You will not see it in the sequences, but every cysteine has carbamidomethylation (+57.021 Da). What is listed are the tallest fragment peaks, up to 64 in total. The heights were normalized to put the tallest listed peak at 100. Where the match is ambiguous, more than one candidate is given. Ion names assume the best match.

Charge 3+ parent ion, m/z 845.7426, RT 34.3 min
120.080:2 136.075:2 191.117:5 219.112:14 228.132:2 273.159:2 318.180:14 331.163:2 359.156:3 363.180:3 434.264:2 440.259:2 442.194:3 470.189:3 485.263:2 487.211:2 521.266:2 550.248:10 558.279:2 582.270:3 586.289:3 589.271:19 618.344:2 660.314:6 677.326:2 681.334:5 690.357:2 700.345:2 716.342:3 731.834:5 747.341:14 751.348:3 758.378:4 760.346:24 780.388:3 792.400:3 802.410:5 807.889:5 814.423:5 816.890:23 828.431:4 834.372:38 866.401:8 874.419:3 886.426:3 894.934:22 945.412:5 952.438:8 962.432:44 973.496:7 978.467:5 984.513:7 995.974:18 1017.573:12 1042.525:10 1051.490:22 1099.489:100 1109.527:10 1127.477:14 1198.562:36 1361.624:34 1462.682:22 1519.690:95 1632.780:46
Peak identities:
imm. F	120.080
imm. Y	136.075
a2+	191.117
b2+	219.112
internal-VQ	228.132
b3+	318.180
internal-SDGV	359.156
y3+	363.180
y10++	550.248
y5+	589.271
y6+	660.314
y13++	731.834
y7+	747.341
y14-H2O++	751.348
y14++	760.346
y15-H2O++	807.889
y15++	816.890
y8+	834.372
b9-NH3+	886.426
b17++	894.934
y9-NH3+	945.412
y18++	952.438
y9+	962.432
y19++	995.974
y20-NH3++	1051.490
y10+	1099.489
y21++	1109.527
y11+	1198.562
y12+	1361.624
y13+	1462.682
y14+	1519.690
y15+	1632.780
Call: AFVVQSDGVIGTYVHQSSAPEMGR
Assignment confidence: 99%
Molecular formula: C110H171N31O36S; Calculated monoisotopic mass: 2534.2224 Da; Mass error: -6.5 ppm; Bonds covered: 16 of 23; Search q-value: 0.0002; Measured neutral mass: 2534.206 Da

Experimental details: Organism: Polytomella sp. SAG 198.80. The peptides come from proteins digested with trypsin. Acquisition instrument: Q Exactive HF.